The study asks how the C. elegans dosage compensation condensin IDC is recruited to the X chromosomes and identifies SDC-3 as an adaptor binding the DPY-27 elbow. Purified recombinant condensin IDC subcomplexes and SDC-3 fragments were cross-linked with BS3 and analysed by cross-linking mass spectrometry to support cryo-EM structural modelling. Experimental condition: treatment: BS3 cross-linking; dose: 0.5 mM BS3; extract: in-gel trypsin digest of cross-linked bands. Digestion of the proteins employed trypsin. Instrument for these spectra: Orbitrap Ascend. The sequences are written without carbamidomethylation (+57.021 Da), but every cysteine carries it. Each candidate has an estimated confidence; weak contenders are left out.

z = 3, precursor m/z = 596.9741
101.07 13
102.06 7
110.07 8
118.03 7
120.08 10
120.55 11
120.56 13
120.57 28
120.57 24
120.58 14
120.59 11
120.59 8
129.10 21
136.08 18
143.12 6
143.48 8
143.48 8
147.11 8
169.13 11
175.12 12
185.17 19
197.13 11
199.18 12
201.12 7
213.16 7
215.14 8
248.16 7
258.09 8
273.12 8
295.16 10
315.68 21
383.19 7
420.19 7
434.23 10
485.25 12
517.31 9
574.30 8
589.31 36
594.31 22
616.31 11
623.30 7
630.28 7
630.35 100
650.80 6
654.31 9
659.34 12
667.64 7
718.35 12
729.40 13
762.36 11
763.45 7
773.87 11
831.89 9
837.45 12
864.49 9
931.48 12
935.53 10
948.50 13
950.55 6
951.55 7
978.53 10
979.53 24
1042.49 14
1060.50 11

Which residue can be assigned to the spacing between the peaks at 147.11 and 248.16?
The difference is 101.05, which corresponds to threonine (T), residue mass 101.05.

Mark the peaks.
147.11 (y1+), 248.16 (y2+), 434.23 (y4+), 630.35 (y6+), 315.68 (y6++), 931.48 (y9+), 273.12 (b3+), 420.19 (b4+), 616.31 (b6+), 1060.50 (b10+), 129.10 (y1-H2O+), 1042.49 (b10-H2O+), 383.19 (internal PVGE), 101.07 (immonium Q), 102.06 (immonium E), 120.08 (immonium F)

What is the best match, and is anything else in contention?
SGQFPVIEN[+0.9840]SVPVGETK (prob. 0.95)